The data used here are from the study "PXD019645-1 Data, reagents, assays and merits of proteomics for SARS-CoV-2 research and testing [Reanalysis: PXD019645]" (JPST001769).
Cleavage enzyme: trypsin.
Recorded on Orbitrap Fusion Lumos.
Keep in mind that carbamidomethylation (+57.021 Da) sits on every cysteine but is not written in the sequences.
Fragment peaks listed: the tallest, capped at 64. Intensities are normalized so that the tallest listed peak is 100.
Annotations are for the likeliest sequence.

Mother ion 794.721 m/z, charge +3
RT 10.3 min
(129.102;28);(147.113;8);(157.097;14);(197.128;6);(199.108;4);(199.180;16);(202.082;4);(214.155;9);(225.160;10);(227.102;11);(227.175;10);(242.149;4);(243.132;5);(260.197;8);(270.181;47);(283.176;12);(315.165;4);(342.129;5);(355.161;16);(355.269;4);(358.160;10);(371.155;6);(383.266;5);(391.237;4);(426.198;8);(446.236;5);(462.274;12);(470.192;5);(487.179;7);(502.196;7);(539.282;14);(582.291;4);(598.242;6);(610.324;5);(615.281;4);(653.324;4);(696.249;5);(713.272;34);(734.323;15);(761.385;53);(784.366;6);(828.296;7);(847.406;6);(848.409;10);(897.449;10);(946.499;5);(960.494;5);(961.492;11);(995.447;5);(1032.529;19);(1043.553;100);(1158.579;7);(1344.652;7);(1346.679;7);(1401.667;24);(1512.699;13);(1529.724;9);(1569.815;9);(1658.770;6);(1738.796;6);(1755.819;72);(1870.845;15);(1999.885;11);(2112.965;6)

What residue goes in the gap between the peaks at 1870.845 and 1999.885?
Taking the difference yields 129.040, in agreement with glutamate (E), residue mass 129.043.

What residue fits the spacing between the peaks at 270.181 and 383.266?
The peaks are 113.085 apart, matching leucine or isoleucine (L/I) with residue mass 113.084.

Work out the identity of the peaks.
129.102 a2+, 147.113 y1+, 157.097 b2+, 199.108 int PE-CO, 199.180 int LL-CO, 227.102 int PE, 227.175 int LL, 243.132 int LE, 260.197 y2+, 270.181 b3+, 283.176 int PGK, 342.129 int EDP, 355.161 int PEQ, 355.269 a4+, 358.160 int LED, 371.155 int PSDA, 383.266 b4+, 391.237 y3+, 462.274 y4+, 502.196 int PSDAM, 582.291 int PGKPSD, 598.242 int PEQGGE, 615.281 int PSDAML, 761.385 y7+, 946.499 y9+, 1043.553 y10+, 1158.579 y11+, 1344.652 y13+, 1401.667 y14+, 1512.699 y15-NH3+, 1529.724 y15+, 1658.770 y16+, 1738.796 y17-NH3+, 1755.819 y17+, 1870.845 y18+, 1999.885 y19+, 2112.965 y20+

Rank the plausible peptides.
  GVLLEDPEQGGEDPGKPSDAMLK | confident, 99%

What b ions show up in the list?
b2, b3 and b4.